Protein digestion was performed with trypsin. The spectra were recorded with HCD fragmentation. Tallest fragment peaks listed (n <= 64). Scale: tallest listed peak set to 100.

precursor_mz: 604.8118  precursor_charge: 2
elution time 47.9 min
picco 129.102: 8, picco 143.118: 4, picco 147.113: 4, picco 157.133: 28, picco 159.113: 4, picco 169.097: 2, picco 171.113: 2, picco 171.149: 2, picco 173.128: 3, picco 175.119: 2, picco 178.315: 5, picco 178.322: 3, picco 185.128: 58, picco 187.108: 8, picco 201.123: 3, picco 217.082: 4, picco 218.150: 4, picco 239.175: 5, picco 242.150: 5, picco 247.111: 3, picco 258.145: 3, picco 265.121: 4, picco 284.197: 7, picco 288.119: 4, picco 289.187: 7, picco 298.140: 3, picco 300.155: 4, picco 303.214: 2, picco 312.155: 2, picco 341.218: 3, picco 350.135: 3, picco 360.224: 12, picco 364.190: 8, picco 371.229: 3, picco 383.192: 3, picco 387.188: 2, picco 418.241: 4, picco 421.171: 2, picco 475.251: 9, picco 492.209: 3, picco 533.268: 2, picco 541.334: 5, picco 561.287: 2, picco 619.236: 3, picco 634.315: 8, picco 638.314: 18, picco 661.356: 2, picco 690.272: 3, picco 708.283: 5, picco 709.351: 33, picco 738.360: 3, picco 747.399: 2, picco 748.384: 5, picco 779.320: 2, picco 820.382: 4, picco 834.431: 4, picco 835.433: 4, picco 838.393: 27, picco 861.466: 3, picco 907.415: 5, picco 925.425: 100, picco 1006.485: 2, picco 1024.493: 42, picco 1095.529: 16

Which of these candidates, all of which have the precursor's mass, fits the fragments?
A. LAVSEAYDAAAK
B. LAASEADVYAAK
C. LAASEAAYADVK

A: LAVSEAYDAAAK.

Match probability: 99%
Ion assignments:
m/z 129.102: y1-H2O
m/z 143.118: int. AV-CO
m/z 147.113: y1
m/z 157.133: a2
m/z 159.113: int. VS-CO
m/z 169.097: int. VS-H2O
m/z 171.113: int. AV
m/z 185.128: b2
m/z 187.108: int. VS
m/z 201.123: y2-NH3
m/z 217.082: int. SE
m/z 218.150: y2
m/z 258.145: int. AVS
m/z 284.197: b3
m/z 288.119: int. SEA
m/z 289.187: y3
m/z 350.135: int. AYD
m/z 360.224: y4
m/z 371.229: b4
m/z 387.188: int. AVSE
m/z 421.171: int. AYDA
m/z 475.251: y5
m/z 638.314: y6
m/z 709.351: y7
m/z 820.382: y8-H2O
m/z 838.393: y8
m/z 907.415: y9-H2O
m/z 925.425: y9
m/z 1006.485: y10-H2O
m/z 1024.493: y10
m/z 1095.529: y11